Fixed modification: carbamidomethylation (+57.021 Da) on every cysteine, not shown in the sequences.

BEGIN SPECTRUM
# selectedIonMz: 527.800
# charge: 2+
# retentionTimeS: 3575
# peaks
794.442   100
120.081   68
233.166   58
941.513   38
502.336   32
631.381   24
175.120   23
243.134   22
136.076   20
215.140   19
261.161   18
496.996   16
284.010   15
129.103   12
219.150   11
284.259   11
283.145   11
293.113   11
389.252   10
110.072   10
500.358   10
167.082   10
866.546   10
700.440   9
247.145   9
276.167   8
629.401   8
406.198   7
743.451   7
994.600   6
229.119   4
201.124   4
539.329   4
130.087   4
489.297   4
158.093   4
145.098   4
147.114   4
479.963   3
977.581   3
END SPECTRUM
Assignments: y1 175.12; y2 276.17; y3 389.25; y4 502.34; y5 631.38; y6 794.44; y7 941.51; b2 261.16; y1-NH3 158.09; a2 233.17; internal LT 215.14; internal EL 243.13; internal YE 293.11; internal YEL 406.20; immonium F 120.08; immonium Y 136.08
What it could be:
1. IFYELLTR [99%]
Calculated mass: 1053.5859 Da
Explained intensity: 71%
Cleavages seen: 7 of 7
Protein match: Dual specificity calcium/calmodulin-dependent 3',5'-cyclic nucleotide phosphodiesterase 1C (PDE1C, Q14123)
Measured neutral mass: 1053.585 Da
Order taken from the database: none

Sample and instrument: Material from Homo sapiens was analysed. Fragmentation method: HCD.